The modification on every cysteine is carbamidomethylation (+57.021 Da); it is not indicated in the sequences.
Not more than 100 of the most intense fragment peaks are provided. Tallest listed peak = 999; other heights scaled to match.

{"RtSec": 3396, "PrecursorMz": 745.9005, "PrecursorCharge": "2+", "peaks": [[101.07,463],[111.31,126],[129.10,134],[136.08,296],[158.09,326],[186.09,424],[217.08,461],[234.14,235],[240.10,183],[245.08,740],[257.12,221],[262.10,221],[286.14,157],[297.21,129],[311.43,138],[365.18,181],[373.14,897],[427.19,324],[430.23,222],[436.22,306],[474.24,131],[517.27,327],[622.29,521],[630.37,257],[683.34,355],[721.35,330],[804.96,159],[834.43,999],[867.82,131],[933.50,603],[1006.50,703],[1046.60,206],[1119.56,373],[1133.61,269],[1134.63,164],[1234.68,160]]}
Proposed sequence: NAATSIVGFISPTGR
Confidence in the match: very strong
Molecular formula: C65H107N19O21 | Matched intensity: 39% | Backbone bonds with an ion: 9 of 14 | Order not shown by the fragments: N1-A2, G8-F9, P12-R15
Fragment annotation:
mz,ion
158.09,a2
186.09,b2
240.10,b3-NH3
257.12,b3
286.14,SPT internal
427.19,b5-H2O
430.23,y4
517.27,y5
630.37,y6
834.43,y8
933.50,y9
1046.60,y10
1133.61,y11
1234.68,y12

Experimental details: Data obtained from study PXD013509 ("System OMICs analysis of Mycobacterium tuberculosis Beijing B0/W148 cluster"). The sample was taken from Mycobacterium tuberculosis. Sample conditions: material: cells; medium: Middlebrook 7H9 with OADC; extract: whole-cell lysate, in-gel trypsin digest. Proteolytic enzyme: trypsin. Instrument used: Q Exactive.